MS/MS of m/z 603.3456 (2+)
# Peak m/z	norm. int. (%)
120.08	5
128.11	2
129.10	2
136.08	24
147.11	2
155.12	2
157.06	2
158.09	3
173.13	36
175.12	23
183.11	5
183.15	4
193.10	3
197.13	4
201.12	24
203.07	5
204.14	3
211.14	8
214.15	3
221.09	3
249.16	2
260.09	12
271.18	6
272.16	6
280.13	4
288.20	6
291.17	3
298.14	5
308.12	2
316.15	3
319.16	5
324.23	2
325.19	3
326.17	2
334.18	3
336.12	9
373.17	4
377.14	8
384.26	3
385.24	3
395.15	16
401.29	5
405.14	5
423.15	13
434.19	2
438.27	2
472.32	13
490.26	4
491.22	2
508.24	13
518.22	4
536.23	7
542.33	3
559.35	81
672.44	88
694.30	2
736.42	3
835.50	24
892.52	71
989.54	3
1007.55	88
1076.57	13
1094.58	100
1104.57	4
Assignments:
147.11 y1
736.42 y6
835.50 y7
129.10 y1-H2O
214.15 a2
120.08 imm F
Ranked matches:
  QLEVFTEVLK (toss-up, 55%)
  KSEVYPIGRR via the M+1 peak (long shot, 5%)

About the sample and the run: Cleavage enzyme: trypsin. Recorded with HCD fragmentation (instrument: Q Exactive).